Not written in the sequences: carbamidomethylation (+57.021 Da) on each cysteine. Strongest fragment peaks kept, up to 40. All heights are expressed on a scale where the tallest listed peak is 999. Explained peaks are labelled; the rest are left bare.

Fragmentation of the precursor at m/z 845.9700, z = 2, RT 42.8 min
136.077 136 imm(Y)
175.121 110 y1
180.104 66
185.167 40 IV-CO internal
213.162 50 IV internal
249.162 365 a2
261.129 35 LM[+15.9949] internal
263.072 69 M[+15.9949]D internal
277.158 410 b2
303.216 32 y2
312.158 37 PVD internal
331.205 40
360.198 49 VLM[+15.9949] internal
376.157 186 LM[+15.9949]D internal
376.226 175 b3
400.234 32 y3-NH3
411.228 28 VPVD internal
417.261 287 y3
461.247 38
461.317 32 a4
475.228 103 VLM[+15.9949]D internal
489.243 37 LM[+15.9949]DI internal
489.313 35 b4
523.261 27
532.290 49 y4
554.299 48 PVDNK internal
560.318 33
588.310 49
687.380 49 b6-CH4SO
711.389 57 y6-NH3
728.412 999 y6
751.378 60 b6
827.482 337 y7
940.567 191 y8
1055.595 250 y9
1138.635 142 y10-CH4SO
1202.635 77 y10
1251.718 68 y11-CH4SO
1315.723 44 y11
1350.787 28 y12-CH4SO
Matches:
#1 YIVLM[+15.9949]DIVPVDNKR: confident, 99%
Theoretical neutral mass: 1689.9124 Da; Error: +7.7 ppm; Explained intensity: 95%

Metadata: Sample origin: Homo sapiens. The proteins underwent trypsin digestion. These are HCD spectra.